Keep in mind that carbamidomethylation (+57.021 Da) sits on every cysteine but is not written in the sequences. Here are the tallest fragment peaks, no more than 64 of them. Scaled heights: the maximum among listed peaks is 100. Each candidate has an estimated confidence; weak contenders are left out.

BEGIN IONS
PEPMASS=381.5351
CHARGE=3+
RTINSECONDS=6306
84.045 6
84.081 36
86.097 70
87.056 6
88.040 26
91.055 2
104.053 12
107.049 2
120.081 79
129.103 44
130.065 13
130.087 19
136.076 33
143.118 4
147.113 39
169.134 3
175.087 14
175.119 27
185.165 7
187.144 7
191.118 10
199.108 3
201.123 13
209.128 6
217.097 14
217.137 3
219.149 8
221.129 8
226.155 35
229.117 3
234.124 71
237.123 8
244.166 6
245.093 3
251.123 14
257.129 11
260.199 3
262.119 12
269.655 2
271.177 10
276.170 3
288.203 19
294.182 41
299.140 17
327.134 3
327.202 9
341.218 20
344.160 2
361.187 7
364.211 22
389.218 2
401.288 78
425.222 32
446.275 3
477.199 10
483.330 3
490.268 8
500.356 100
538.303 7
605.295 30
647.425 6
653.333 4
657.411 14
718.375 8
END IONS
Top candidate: KPTYDLMFK
Assignment confidence: 0.99
Modified residues: none
Formula: C54H83N11O14S
Calculated monoisotopic mass: 1141.5842 Da
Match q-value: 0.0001
Protein match: 2,3-bisphosphoglycerate-independent phosphoglycerate mutase (gpmI, P56196)
Species: Helicobacter pylori
Stretches of unproven order: K1-P2
What each peak is: {"imm K-NH3": 84.081, "imm L/I": 86.097, "imm D": 88.040, "imm M": 104.053, "imm F": 120.081, "y1-H2O": 129.103, "y1-NH3": 130.087, "imm Y": 136.076, "y1": 147.113, "b2-NH3": 209.128, "b2": 226.155, "b4-NH3 2+": 237.123, "y4 2+": 269.655, "y2-H2O": 276.170, "y2": 294.182, "b3": 327.202, "y3": 425.222, "int(PTYD)": 477.199, "b4": 490.268, "y4": 538.303, "b5": 605.295, "y5": 653.333, "b6": 718.375}

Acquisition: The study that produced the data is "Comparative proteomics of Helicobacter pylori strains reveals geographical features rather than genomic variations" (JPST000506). Conditions of this sample: organism: Helicobacter pylori. Enzymatic digestion was performed using trypsin.